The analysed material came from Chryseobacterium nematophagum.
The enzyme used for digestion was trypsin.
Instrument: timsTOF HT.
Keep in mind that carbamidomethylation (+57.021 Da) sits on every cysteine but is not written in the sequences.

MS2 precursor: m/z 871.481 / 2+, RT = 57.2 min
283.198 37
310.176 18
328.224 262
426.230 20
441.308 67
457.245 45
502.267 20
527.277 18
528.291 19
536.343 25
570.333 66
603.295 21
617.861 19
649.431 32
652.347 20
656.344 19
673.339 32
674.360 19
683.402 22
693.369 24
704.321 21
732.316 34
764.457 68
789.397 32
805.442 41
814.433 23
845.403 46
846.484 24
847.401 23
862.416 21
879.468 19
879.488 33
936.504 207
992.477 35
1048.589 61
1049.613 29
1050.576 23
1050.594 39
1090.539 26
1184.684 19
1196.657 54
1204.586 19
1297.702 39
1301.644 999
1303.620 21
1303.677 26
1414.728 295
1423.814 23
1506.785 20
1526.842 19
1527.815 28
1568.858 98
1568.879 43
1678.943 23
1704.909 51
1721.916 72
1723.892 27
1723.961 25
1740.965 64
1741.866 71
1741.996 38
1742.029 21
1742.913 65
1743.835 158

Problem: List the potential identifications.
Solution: {"TILLPNEDYILFYK": "99%"}

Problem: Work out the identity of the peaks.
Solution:
310.176,y2 +YK
457.245,y3 +F
570.333,y4 +L
683.402,y5 +I
846.484,y6 +Y
1090.539,y8 +ED
1204.586,y9 +N
1301.644,y10 +P
1414.728,y11 +L
1527.815,y12 +L
328.224,b3 +TIL
441.308,b4 +L

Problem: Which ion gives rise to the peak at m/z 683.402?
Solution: The m/z 683.402 peak is y5, meaning the last 5 residues (ILFYK), charge 1+.

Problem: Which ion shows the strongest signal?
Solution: m/z 1301.644 is y10: the last 10 residues (PNEDYILFYK), charge 1+.

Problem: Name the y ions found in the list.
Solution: y2, y3, y4, y5, y6, y8, y9, y10, y11 and y12.